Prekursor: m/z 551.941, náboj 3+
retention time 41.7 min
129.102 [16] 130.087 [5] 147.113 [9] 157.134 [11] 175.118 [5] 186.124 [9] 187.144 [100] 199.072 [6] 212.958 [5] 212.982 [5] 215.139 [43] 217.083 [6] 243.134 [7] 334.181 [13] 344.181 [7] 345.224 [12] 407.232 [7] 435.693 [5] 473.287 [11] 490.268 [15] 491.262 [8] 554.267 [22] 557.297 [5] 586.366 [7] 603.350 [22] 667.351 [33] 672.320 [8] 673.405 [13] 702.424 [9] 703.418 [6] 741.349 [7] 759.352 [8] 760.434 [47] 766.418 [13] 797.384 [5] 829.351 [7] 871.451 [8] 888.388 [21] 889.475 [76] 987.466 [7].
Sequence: GKIEEDSEVLM[Oxidation]M[Oxidation]IK
Estimated confidence: confident
Close rivals: n/a
Modifications: oxidation on M11 and oxidation on M12 | Calculated monoisotopic mass: 1652.8001 Da | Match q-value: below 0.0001 | Precursor neutral mass: 1652.801 Da | Stretches of unproven order: G1-K2, I3-E5, M12-I13
Peak assignments:
129.10  y1-H2O+
130.09  y1-NH3+
147.11  y1+
186.12  b2+
334.18  y5++
407.23  y3+
435.69  b8-H2O++
490.27  y4-CH4SO+
554.27  y4+
557.30  b5+
603.35  y5-CH4SO+
667.35  y5+
672.32  b6+
702.42  y6-CH4SO+
759.35  b7+
766.42  y6+
888.39  b8+
987.47  b9+
Probable second peptide in the scan: TLESSIQGLR/2 at m/z 552.31, with y1+ 175.12, b2+ 215.14, b3+ 344.18, y3+ 345.22, y5+ 586.37, y7+ 760.43, y8+ 889.48

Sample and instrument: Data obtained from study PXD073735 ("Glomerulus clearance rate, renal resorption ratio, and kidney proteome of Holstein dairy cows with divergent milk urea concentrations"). Origin (species): Bos taurus. Sample details: strain: German Holstein; material: kidney cortex and medulla; medium: total mixed ration, 15% crude protein. Digest: trypsin. The measurements were made on Q Exactive HF.